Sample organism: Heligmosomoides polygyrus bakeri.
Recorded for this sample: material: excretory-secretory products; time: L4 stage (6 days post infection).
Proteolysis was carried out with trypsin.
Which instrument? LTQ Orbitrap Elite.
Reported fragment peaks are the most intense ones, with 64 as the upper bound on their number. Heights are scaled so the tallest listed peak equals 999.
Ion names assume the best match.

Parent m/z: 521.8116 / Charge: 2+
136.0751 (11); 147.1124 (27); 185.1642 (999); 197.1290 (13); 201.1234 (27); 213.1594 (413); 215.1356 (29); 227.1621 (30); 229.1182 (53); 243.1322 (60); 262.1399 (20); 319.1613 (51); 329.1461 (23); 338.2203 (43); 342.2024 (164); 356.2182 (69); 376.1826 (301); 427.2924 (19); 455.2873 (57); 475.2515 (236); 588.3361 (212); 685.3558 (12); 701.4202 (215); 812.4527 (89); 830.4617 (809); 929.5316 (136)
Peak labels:
147.1124,y(1)
262.1399,y(2)
319.1613,y(3)
376.1826,y(4)
475.2515,y(5)
588.3361,y(6)
701.4202,y(7)
830.4617,y(8)
929.5316,y(9)
213.1594,b(2)
342.2024,b(3)
455.2873,b(4)
812.4527,y(8)-H2O
185.1642,a(2)
427.2924,a(4)
201.1234,int VE-CO
229.1182,int VE
243.1322,int EL
329.1461,int VGGD
356.2182,int ELL
Proposed sequence: LVELLVGGDK, confident
Modified residues: none
Chemical formula: C47H83N11O15
Precursor mass error: +1.6 ppm
Cleavages seen: 9 of 9
Protein: D-lactate dehydratase (HPBE_LOCUS6647, A0A183FID5)
Protein's organism: Heligmosomoides polygyrus
Stretches of unproven order: none